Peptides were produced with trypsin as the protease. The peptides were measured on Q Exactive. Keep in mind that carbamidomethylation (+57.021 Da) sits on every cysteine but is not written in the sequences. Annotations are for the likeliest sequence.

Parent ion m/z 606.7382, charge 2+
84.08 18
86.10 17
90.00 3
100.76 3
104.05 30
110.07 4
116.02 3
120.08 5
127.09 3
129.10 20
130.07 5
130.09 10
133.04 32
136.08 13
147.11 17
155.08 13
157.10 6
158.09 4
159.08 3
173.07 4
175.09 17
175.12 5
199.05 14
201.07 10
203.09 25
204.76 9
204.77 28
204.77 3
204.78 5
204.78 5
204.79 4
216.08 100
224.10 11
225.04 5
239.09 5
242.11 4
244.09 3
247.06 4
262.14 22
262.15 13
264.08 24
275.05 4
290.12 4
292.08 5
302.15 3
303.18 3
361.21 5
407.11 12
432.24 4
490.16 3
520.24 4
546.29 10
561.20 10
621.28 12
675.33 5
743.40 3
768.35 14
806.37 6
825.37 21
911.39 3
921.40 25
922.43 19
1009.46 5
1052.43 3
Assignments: y1 +K at 147.11 | y2 +D at 262.14 | y3 +V at 361.21 | y4 +A at 432.24 | y5 +N at 546.29 | y6 +E at 675.33 | y7 +M at 806.37 | y8 +D at 921.40 | y9 +M at 1052.43 | b2 +CM at 292.08 | b3 +D at 407.11 | y1-H2O at 129.10 | y1-NH3 at 130.09 | a1 at 133.04 | a2 at 264.08 | internal DMEN at 490.16 | immonium K-NH3 at 84.08 | immonium M at 104.05
Peptide call: CMDMENAVDK
Est. probability: 0.99
Chemical formula: C46H77N13O19S3
Precursor error: -0.2 ppm
Cleavages seen: 9 of 9
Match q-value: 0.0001
Measured neutral mass: 1211.462 Da
Residues the ladder does not order: none